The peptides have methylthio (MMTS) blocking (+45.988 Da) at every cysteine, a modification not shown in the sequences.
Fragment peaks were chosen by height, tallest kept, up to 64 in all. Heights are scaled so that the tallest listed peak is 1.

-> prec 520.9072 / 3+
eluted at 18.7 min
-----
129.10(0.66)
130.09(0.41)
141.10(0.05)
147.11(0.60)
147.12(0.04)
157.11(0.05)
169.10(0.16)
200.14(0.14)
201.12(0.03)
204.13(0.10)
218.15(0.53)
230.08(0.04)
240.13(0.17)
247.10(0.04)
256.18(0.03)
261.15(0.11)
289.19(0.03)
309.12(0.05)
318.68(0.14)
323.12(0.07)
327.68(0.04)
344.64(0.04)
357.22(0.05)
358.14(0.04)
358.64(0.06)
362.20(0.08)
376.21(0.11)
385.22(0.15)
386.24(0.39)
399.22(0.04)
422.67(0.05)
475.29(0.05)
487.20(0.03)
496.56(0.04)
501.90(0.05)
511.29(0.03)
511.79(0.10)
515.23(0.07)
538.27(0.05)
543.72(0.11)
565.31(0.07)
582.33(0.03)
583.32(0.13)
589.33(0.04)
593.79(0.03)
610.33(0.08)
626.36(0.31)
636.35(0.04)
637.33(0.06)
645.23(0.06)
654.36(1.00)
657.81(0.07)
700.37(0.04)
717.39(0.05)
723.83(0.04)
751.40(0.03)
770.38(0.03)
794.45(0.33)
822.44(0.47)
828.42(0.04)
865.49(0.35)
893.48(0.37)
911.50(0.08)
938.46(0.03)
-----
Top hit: unassigned

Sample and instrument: The sample was obtained from Marchantia polymorpha. Enzyme used for proteolysis: trypsin. Instrument: Orbitrap Exploris 480; fragmentation: HCD.